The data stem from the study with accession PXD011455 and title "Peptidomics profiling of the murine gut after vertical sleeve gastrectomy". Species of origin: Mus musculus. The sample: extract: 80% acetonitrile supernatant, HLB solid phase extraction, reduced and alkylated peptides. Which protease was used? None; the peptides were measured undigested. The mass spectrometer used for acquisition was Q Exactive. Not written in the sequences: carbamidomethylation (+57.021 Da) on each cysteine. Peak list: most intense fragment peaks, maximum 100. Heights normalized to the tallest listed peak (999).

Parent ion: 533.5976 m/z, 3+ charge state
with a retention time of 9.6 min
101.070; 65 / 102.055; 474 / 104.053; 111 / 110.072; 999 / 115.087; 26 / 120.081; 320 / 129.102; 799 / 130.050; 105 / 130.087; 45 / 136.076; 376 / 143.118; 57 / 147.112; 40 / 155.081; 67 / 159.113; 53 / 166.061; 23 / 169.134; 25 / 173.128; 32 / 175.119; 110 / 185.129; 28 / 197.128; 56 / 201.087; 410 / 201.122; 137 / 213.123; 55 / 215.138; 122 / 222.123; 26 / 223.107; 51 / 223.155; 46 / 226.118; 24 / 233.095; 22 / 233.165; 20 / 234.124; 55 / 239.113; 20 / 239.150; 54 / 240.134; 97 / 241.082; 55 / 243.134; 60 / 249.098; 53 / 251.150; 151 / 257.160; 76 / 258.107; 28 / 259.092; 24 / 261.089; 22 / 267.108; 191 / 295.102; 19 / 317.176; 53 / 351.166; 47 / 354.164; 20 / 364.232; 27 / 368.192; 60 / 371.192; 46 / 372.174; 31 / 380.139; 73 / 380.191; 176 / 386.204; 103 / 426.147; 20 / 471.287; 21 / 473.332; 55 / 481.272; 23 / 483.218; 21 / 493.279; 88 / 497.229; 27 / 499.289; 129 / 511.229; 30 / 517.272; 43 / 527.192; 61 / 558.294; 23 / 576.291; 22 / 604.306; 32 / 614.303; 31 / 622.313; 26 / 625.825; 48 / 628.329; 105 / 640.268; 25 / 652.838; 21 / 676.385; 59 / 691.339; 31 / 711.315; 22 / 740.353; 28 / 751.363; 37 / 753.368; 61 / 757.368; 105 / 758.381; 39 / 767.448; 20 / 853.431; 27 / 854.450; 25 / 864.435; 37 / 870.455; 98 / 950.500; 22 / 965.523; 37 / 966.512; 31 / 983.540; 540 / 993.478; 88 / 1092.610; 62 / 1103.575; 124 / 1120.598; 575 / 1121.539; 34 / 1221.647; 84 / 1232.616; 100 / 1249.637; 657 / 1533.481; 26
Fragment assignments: immonium H = 110.072 | b10 = 1249.637 | b9 = 1120.598 | b8 = 983.540 | immonium E = 102.055 | y2-H2O = 201.087 | internal HE = 267.108 | internal LHE = 380.191 | internal LH = 251.150 | b4 = 499.289 | b9-NH3 = 1103.575 | internal EL-CO = 215.138 | immonium M = 104.053 | b5 = 628.329 | b6 = 757.368 | b3 = 386.204 | b10-NH3 = 1232.616 | b7 = 870.455 | b2-NH3 = 240.134 | internal EILH = 493.279 | a10 = 1221.647 | b2 = 257.160 | immonium Q = 101.070 | internal HEME = 527.192 | internal EL = 243.134 | b3-H2O = 368.192 | internal EE-H2O = 241.082 | b2-H2O = 239.150 | internal HE-H2O = 249.098 | internal LH-CO = 223.155 | internal QEL = 371.192 | b8-H2O = 965.523 | b8-NH3 = 966.512 | internal ELE = 372.174 | internal LHEM = 511.229 | internal QE = 258.107 | b7-NH3 = 853.431 | internal ILH = 364.232 | internal EE = 259.092 | b4-H2O = 481.272 | y6-H2O = 711.315 | internal EM = 261.089 | internal EM-CO = 233.095 | internal ELE-H2O = 354.164 | internal HE-CO = 239.113
Rank 1: KQELEEILHEMEA
Estimated probability: 99%
Mods: none; Calculated mass: 1597.7658 Da; Precursor error: +3.2 ppm; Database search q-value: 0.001; Source protein: Myosin-11 (Myh11, O08638); Protein positions: 917-929; Residues whose order the peaks leave open: K1-Q2, M11-A13